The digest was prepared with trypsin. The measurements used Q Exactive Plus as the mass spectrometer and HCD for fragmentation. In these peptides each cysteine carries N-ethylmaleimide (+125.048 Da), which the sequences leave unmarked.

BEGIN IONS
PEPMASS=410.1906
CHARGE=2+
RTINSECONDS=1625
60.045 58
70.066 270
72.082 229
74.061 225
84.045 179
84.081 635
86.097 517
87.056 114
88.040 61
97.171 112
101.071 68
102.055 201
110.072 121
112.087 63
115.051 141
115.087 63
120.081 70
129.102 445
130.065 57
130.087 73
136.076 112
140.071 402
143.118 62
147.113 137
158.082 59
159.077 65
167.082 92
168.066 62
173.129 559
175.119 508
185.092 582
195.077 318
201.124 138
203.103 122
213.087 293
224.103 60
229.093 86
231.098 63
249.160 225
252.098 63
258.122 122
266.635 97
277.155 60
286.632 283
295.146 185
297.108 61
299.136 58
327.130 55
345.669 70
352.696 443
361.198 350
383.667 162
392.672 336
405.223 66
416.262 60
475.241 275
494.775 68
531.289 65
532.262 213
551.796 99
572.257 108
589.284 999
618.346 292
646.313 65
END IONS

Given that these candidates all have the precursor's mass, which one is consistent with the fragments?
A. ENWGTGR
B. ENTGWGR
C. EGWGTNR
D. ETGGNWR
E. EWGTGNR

Choose D, ETGGNWR.

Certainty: 0.99
Fragment assignments: y1+ at 175.119, y2+ at 361.198, y3+ at 475.241, y4+ at 532.262, y4++ at 266.635, y5+ at 589.284, y5++ at 295.146, y6++ at 345.669, b2+ at 231.098, y4-NH3++ at 258.122, y5-NH3+ at 572.257, y5-NH3++ at 286.632, b2-H2O+ at 213.087, b4-H2O+ at 327.130, a1+ at 102.055, a2+ at 203.103, GGN internal at 229.093, imm(T) at 74.061, imm(E-H2O) at 84.045, imm(N) at 87.056, imm(R-NH3) at 112.087